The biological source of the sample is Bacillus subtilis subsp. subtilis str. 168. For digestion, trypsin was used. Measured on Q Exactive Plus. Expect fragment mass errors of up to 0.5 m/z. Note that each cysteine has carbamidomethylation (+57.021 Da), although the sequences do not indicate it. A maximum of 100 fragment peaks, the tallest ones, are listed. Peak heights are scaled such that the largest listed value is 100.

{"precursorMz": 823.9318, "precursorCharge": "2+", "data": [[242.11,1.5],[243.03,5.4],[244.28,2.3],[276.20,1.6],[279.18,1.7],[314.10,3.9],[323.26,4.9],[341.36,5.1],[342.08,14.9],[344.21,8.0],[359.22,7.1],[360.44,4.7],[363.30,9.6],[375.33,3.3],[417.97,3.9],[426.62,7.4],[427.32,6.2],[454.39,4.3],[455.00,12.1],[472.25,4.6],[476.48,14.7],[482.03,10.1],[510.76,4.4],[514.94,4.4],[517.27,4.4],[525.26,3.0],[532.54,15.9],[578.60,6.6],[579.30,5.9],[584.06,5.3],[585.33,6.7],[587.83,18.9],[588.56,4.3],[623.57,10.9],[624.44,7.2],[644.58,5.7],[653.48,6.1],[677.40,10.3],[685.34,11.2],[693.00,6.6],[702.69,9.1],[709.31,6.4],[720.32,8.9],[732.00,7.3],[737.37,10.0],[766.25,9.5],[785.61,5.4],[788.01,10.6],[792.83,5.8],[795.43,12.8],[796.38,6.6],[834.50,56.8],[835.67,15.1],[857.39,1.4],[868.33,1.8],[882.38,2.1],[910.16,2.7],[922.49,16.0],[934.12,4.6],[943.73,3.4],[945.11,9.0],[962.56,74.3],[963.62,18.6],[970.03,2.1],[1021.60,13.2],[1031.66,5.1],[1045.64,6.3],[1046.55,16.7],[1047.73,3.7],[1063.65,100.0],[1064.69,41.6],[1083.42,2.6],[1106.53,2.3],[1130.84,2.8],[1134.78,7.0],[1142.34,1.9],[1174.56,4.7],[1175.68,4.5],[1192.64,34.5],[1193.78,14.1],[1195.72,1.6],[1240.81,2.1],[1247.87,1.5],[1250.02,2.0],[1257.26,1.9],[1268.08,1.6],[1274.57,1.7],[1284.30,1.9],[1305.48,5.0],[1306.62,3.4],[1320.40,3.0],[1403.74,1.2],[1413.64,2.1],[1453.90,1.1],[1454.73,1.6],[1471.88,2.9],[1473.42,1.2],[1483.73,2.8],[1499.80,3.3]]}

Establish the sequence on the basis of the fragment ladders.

Precursor m/z 823.9318 at 2+ works out to 1645.849 Da neutral mass.

Stepping through the y ions from the C-terminus, beginning from water plus a proton (19.018):
y2 276.20: +257.18 = possibly A + W, or C(+57.02) + P, or E + K/Q, or R + T (order not shown)
y3 363.30: +87.10 = S
y4 476.48: +113.18 = L/I
y5 623.57: +147.09 = F
y6 737.37: +113.80 = N
y7 834.50: +97.13 = P
y8 962.56: +128.06 = K/Q
y9 1063.65: +101.09 = T
y10 1192.64: +128.99 = E
Step from the last y ion to MH+: 454.22 = a gap (residues unknown)

b ladder, starting at 1.007 for a proton, read from the N-terminus:
b2 243.03: +242.02 = possibly E + L/I, or K/Q + N (order not shown)
b3 342.08: +99.05 = V
b 685.34: +343.26 = a gap (residues unknown)

b 342.08 plus y 1192.64 differs from the neutral mass plus two protons by 113.14 = L/I

Together the steps give [242.02 Da]VLET(K/Q)PNFLS[257.18 Da], with each open stretch written as its mass. Each L may be isoleucine.

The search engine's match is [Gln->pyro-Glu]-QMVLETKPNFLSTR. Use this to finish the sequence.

[Gln->pyro-Glu]-QM accounts for the 242.02 gap (calc. 242.073).
TR accounts for the 257.18 gap (calc. 257.149).
Whole peptide: calculated 1645.850 Da, measured 1645.849.

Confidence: firm, 99%
Fragment annotation: 243.03 b2, 276.20 y2, 314.10 a3, 342.08 b3, 363.30 y3, 427.32 a4, 476.48 y4, 482.03 y8++, 532.54 y9++, 587.83 y10-H2O++, 623.57 y5, 653.48 y11++, 685.34 b6, 720.32 y6-NH3, 737.37 y6, 795.43 b7-H2O, 834.50 y7, 835.67 y7 iso1, 962.56 y8, 963.62 y8 iso1, 1045.64 y9-H2O, 1046.55 y9-NH3, 1047.73 y9-NH3 iso1, 1063.65 y9, 1064.69 y9 iso1, 1174.56 y10-H2O, 1192.64 y10, 1193.78 y10 iso1, 1454.73 b13-H2O